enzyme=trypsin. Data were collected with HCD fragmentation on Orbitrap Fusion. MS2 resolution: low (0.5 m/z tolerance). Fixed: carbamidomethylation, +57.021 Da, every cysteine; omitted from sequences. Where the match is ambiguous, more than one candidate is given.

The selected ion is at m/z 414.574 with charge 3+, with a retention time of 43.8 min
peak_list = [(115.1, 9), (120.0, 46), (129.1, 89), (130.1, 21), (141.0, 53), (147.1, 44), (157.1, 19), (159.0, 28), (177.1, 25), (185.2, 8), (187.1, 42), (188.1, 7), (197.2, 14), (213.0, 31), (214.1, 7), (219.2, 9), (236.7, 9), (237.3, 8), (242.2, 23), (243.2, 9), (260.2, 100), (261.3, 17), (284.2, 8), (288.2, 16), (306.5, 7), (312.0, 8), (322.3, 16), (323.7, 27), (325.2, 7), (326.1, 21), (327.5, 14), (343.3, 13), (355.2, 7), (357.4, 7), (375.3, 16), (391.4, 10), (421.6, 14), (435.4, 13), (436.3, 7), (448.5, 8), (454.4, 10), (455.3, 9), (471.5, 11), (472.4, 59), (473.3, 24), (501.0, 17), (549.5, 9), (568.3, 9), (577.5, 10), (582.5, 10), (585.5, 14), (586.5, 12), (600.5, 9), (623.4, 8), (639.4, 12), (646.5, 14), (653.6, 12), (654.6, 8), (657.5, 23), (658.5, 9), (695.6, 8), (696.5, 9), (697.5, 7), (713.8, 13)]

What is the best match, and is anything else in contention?
1. ADTLKQLPDLK (almost certain)

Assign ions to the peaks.
129.1 (y1-H2O) | 147.1 (y1) | 187.1 (b2) | 260.2 (y2 or a3) | 288.2 (b3) | 375.3 (y3) | 421.6 (y7^2) | 472.4 (y4) | 473.3 (y4 13C) | 585.5 (y5) | 657.5 (b6) | 658.5 (b6 13C)

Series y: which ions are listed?
y1, y3, y4, y5 and y7.

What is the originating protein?
D-2-hydroxyacid dehydrogenase (KEC54_10190, A0AAX3WJW5), residues 57 to 67; number of other genes with the same peptide: 1.

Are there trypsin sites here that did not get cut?
Cleavage was missed after K5, for a total of 1.